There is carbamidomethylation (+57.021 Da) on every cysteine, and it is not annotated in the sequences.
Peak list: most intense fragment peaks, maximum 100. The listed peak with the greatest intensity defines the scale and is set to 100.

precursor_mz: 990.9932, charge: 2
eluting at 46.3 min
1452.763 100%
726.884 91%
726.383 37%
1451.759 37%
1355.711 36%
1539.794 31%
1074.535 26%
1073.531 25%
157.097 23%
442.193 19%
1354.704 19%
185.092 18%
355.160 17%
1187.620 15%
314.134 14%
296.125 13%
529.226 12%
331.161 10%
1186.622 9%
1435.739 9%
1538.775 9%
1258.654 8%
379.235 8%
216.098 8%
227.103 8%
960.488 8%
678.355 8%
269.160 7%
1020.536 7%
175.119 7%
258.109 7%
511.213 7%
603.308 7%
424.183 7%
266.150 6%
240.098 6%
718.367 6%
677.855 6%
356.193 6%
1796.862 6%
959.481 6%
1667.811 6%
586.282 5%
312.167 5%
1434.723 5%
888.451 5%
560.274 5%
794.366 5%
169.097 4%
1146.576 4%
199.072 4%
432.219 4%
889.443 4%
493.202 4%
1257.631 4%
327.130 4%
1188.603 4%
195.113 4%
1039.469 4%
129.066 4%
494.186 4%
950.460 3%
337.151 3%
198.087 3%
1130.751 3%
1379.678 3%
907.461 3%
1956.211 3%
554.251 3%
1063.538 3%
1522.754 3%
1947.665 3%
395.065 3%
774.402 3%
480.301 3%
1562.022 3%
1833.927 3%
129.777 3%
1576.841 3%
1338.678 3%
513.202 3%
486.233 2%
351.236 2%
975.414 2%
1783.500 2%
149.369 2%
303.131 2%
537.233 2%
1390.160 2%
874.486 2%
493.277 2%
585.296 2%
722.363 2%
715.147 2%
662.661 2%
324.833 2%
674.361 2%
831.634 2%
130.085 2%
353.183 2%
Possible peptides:
1) SPEQSPPAINANTLQQER as its M+1 isotope, probability 0.90
Modified residues: none | Chemical formula: C82H134N26O31 | Monoisotopic mass: 1978.9708 Da | Share of listed intensity explained: 70% | Bond coverage: 13 of 17 | Protein: Lysosomal cholesterol signaling protein (GPR155, Q7Z3F1) | Organism: Homo sapiens | Residues the ladder does not order: S1-P2, P7-A8, T13-L14, Q16-E17
Fragment matches: a2 = 157.097, y1 = 175.119, b2 = 185.092, PPA internal = 266.150, b3-H2O = 296.125, b3 = 314.134, PEQ-H2O internal = 337.151, SPPA internal = 353.183, PEQ internal = 355.160, PPAI internal = 379.235, b4-H2O = 424.183, y3 = 432.219, b4 = 442.193, PPAIN internal = 493.277, b5-H2O = 511.213, b5 = 529.226, y4 = 560.274, y10-NH3(2+) = 585.296, y12(2+) = 677.855, y12(2+) M+1 = 678.355, y13(2+) = 726.383, y13(2+) M+1 = 726.884, y6 = 774.402, b8 = 794.366, y7 = 888.451, b9-H2O = 889.443, y8 = 959.481, y8 M+1 = 960.488, y9 = 1073.531, y9 M+1 = 1074.535, y10 = 1186.622, y10 M+1 = 1187.620, y12 = 1354.704, y12 M+1 = 1355.711, y13-NH3 = 1434.723, y13 = 1451.759, y13 M+1 = 1452.763, y14 = 1538.775

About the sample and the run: The sample was obtained from Homo sapiens. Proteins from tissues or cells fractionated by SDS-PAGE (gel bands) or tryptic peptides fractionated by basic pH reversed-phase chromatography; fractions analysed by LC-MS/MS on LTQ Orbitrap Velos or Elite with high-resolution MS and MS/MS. The sample: clinical group: histologically normal; time: adult; material: retina; extract: basic reversed-phase peptide fractionation; method: basic reversed-phase fractionation, LTQ Orbitrap Elite; fraction: 23. Proteolysis: trypsin. Fragmented using HCD.